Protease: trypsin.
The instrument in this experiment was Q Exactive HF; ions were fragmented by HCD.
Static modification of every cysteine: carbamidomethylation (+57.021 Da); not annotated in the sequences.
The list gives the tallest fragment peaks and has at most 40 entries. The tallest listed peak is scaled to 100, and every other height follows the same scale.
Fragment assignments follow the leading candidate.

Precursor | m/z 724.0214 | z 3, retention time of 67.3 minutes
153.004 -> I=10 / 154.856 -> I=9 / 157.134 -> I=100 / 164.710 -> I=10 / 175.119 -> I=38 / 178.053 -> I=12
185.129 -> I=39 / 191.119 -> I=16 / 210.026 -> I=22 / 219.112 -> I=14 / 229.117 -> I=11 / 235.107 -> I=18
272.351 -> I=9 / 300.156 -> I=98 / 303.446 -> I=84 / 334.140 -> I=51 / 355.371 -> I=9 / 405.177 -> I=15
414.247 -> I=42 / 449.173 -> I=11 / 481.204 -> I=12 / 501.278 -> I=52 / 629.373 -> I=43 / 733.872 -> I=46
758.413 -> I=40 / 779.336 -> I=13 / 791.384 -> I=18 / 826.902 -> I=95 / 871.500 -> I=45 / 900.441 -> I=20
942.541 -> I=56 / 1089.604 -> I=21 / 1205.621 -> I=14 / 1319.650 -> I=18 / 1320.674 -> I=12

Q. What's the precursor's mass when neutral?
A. Computed: 2169.042 Da. Method: (m/z − 1.00728) × 3.

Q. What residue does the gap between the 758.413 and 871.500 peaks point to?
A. Gap 113.087: leucine or isoleucine (L/I), residue mass 113.084.

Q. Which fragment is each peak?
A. 157.134 (a2), 175.119 (y1), 185.129 (b2), 191.119 (internal AF-CO), 219.112 (internal AF), 229.117 (internal LD), 300.156 (b3), 334.140 (internal DAF), 405.177 (internal DAFA), 414.247 (y4), 501.278 (y5), 629.373 (y6), 733.872 (y13^2), 758.413 (y7), 791.384 (y14^2), 826.902 (y15^2), 871.500 (y8), 900.441 (y16^2), 942.541 (y9), 1089.604 (y10), 1319.650 (y12)

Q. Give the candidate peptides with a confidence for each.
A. ALDAFADFDDFALEKSPAAR (firm, 99%)

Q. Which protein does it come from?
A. Uncharacterized protein, isoform B (Dvir\GJ21083, B4LN51), residues 1067 to 1086.

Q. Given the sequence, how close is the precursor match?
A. With a calculated m/z of 724.0199, the error comes to +2.1 ppm.

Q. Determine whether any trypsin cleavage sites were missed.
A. The number of missed sites is 1: after K15.

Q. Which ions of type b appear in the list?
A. b2 and b3.